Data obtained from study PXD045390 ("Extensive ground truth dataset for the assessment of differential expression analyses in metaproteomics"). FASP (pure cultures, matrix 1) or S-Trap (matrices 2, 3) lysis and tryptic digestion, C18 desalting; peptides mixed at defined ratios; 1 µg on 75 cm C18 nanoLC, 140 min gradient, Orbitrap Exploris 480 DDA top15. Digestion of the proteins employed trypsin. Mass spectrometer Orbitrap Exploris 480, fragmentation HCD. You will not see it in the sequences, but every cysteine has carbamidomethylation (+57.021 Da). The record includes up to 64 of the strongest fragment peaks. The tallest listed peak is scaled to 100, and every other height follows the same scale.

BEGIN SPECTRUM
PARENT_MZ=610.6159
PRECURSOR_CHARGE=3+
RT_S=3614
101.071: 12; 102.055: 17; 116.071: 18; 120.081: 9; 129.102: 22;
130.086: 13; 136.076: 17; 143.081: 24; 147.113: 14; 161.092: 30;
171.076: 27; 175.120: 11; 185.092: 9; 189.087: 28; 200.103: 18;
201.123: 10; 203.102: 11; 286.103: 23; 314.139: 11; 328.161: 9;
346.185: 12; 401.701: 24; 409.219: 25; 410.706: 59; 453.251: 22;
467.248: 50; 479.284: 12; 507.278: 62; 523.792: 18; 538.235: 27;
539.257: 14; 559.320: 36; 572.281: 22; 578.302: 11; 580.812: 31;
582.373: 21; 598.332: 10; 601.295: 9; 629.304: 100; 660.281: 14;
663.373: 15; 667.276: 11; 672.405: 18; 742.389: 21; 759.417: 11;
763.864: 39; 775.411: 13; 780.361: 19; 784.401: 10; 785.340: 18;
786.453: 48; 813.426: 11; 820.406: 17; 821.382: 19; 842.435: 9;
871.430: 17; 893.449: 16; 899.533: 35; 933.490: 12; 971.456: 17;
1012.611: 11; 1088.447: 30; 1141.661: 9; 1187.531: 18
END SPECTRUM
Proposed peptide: STDPNKSEGGDLGYFSR - confident, 99%
Precursor error: +1.7 ppm
Intensity explained: 33%
Bonds covered: 9 of 16
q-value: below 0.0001
Peak assignments: immonium E at 102.06, immonium F at 120.08, immonium Y at 136.08, a2 at 161.09, b2-H2O at 171.08, y1 at 175.12, b2 at 189.09, b3-H2O at 286.10, y3 at 409.22, y4 at 572.28, y5 at 629.30, y6 at 742.39, y14²⁺ at 763.86, y15²⁺ at 821.38, y9 at 971.46, b11 at 1088.45, y11 at 1187.53
Likely interfering peptide: RVNHPSEILNIGQQVK/3 at m/z 611.34, with y1 at 147.11, b4 at 507.28, y5 at 559.32, y6 at 672.41, b7 at 820.41, y8 at 899.53, b8 at 933.49, y9 at 1012.61, y10 at 1141.66